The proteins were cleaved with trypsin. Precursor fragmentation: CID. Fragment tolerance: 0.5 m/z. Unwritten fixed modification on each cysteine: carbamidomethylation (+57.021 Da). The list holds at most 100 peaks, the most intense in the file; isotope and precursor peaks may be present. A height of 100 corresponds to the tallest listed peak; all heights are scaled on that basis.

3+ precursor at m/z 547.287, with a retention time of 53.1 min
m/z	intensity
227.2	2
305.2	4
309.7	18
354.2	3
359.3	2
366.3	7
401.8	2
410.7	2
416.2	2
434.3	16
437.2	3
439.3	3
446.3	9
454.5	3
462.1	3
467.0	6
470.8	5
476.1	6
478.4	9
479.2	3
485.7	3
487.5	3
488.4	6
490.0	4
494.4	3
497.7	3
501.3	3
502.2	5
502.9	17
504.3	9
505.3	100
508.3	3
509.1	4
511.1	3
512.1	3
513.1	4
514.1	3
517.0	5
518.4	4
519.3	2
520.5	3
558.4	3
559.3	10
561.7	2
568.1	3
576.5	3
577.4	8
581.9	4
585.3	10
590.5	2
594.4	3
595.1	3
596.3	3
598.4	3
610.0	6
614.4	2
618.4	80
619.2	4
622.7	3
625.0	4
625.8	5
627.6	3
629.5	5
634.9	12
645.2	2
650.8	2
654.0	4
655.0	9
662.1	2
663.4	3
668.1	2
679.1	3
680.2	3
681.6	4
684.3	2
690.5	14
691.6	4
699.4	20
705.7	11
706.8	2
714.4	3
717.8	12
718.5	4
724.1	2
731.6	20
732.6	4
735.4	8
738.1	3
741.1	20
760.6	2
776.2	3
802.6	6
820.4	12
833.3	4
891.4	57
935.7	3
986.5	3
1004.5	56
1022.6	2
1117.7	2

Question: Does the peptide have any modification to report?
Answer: No, nothing to report.

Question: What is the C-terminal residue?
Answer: Lysine, symbol K.

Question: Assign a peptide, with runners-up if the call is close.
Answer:
1. ELEVHTEALIAEASK, probability 99%

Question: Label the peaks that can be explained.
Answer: 305.2 = y3; 434.3 = y4; 505.3 = y5; 618.4 = y6; 309.7 = y6++; 731.6 = y7; 802.6 = y8; 585.3 = y11++; 634.9 = y12++; 699.4 = y13++; 504.3 = y14+++; 1022.6 = b9; 690.5 = y13-H2O++; 820.4 = b7-H2O; 891.4 = b8-H2O; 446.3 = b8-H2O++; 1004.5 = b9-H2O; 502.9 = b9-H2O++; 559.3 = b10-H2O++; 619.2 = y6 M+1; 732.6 = y7 M+1

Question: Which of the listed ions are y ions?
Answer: y3, y4, y5, y6, y7, y8, y11, y12, y13 and y14.

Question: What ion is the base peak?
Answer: m/z 505.3 represents y5, namely the last 5 residues (AEASK), charge 1+.

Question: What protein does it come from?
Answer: Serine/threonine-protein kinase MRCK alpha (Cdc42bpa, Q3UU96, Mus musculus), residues 630 to 644 (not unique: other genes encoding it, 1).